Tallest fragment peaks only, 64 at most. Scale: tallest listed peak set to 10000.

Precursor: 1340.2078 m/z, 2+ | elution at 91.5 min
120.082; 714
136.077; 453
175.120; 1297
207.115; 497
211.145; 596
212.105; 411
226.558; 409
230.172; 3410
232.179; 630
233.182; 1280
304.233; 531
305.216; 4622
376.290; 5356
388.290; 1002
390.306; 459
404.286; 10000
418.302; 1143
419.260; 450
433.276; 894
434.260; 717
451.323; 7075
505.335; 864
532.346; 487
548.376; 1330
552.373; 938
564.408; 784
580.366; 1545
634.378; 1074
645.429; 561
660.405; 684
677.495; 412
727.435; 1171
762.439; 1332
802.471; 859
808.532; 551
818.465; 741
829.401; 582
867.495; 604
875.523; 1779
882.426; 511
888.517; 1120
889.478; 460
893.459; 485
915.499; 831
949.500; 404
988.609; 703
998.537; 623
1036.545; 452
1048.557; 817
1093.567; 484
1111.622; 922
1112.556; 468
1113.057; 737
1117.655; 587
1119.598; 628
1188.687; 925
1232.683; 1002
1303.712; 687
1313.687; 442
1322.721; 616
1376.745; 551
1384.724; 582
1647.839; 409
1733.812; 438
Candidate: [+304.2071]-VPSTETEALASNLM[+15.9949]GMFEK[+304.2071]
Reliability: 95%
Theoretical neutral mass: 2678.3792 Da
Mass error: +8.1 ppm
Bond coverage: 10 of 18
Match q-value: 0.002
Protein match: Rab GDP dissociation inhibitor alpha (Gdi1, P50396)
Position in protein: 119-137
Observed mass: 2678.401 Da
Labelled peaks: 120.082 imm. F; 305.216 tag ion; 376.290 a1; 404.286 b1; 451.323 y1; 580.366 y2; 727.435 y3; 818.465 b5; 915.499 y5; 998.537 y6-CH4SO; 1048.557 b7; 1111.622 y7-CH4SO; 1119.598 b8; 1232.683 b9; 1303.712 b10

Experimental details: Derived from Mus musculus. Recorded for this sample: run type: fraction series; material: hippocampus; fraction: 6. The protein sample was treated with trypsin for digestion. Instrument used: Orbitrap Exploris 480. Fragmentation used: HCD.